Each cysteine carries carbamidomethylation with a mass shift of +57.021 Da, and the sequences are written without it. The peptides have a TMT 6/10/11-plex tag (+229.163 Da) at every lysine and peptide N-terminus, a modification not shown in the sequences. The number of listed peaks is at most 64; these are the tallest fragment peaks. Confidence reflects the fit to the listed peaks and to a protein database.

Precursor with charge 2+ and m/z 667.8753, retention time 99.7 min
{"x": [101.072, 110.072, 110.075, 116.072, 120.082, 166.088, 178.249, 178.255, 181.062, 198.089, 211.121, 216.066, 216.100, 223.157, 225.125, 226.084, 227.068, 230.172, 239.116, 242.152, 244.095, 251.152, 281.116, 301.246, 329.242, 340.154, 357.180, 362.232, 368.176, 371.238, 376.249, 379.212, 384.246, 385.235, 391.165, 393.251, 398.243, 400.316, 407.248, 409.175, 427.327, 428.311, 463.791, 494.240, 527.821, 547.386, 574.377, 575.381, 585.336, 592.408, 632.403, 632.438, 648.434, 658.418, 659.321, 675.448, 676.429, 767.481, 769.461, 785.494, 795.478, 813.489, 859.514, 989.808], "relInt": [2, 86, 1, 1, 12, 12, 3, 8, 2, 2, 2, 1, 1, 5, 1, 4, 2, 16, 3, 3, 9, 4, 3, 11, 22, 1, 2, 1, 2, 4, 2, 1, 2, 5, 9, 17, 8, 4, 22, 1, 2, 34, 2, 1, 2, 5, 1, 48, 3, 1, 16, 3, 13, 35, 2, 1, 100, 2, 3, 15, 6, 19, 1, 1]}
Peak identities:
166.088  y1+ +F
281.116  y2+ +D
409.175  y3+ +Q
659.321  y5+ +HI
329.242  b1+ +V
428.311  b2+ +V
575.381  b3+ +F
676.429  b4+ +T
813.489  b5+ +H
407.248  b5++
463.791  b6++ +I
527.821  b7++ +Q
585.336  b8++ +D
391.165  y3-H2O+
658.418  b4-H2O+
795.478  b5-H2O+
398.243  b5-H2O++
301.246  a1+
400.316  a2+
547.386  a3+
648.434  a4+
785.494  a5+
211.121  internal TH-CO
216.100  internal QD-CO
223.157  internal HI-CO
239.116  internal TH
242.152  internal IQ
244.095  internal QD
251.152  internal HI
357.180  internal IQD
379.212  internal HIQ
494.240  internal HIQD
101.072  immonium Q
110.072  immonium H
120.082  immonium F
230.172  tag ion
Peptide call: VVFTHIQDF
Match confidence: very strong, 99%
Modified residues: only the fixed ones | Theoretical neutral mass: 1333.7233 Da | Intensity explained: 85% | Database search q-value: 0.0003

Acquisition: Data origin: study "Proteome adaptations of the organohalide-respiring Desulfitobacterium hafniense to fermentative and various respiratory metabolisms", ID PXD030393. Sample species: Desulfitobacterium hafniense DCB-2. Peptides were generated by digestion with trypsin. Spectra were acquired by HCD fragmentation; the instrument was Orbitrap Fusion Lumos.